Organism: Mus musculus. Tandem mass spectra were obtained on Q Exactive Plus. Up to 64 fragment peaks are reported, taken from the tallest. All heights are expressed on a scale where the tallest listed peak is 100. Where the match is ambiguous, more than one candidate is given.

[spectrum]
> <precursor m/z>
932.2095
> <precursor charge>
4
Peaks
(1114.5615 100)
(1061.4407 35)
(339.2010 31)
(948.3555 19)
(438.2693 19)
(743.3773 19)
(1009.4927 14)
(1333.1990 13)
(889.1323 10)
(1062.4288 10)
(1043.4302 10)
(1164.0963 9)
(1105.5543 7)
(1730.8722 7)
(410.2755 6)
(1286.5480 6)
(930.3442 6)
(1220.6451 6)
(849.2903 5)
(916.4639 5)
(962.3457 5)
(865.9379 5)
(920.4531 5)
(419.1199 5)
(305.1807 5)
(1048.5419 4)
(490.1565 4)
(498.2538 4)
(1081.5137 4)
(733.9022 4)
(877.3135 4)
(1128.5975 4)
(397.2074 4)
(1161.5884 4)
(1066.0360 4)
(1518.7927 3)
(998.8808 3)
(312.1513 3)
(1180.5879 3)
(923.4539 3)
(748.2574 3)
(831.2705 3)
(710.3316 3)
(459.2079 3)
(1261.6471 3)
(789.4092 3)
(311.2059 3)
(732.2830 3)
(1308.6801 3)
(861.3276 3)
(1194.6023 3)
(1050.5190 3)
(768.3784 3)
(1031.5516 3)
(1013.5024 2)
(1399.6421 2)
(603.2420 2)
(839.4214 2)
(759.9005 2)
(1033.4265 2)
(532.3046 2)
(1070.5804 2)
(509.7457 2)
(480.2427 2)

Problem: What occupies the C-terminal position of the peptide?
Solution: Residue: lysine (K).

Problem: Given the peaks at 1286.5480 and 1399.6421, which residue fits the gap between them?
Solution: The match is leucine or isoleucine (L/I): gap 113.0941, residue mass 113.0841.

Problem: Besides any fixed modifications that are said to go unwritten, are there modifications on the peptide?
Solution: Reportable modification: yes; carbamidomethylation on C5.

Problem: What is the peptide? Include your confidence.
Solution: VTEEC[+57.0215]EEAIPQLVPIGETPDKENVKMQENITGK
Probability: 99%

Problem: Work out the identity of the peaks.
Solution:
1114.5615: y20 2+
1061.4407: b9
339.2010: int. IPQ
948.3555: b8
438.2693: int. PQLV
743.3773: y20 3+
1009.4927: y18 2+
1333.1990: y24 2+
889.1323: y24 3+
1062.4288: b9 M+1
1043.4302: b9-H2O
1164.0963: y21 2+
1105.5543: y20-H2O 2+
1730.8722: y15
1286.5480: b11
930.3442: b8-H2O
1220.6451: y22 2+
916.4639: y16 2+
865.9379: y15 2+
920.4531: y8
419.1199: int. EEC[+57.0215]
305.1807: y3
1048.5419: y9
490.1565: int. C[+57.0215]EEA
498.2538: int. PIGET
877.3135: b7
397.2074: int. PIGE
1066.0360: y19 2+
1518.7927: y13
312.1513: b3-H2O
459.2079: b4
1261.6471: y11
789.4092: y7
1399.6421: b12
759.9005: y13 2+
532.3046: y5

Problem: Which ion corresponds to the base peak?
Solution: The identity of the m/z 1114.5615 peak is y20 2+: the last 20 residues (PIGETPDKENVKMQENITGK), charge 2+.

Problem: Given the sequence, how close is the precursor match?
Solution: Since the calculated m/z is 932.2117, the error works out to -2.3 ppm.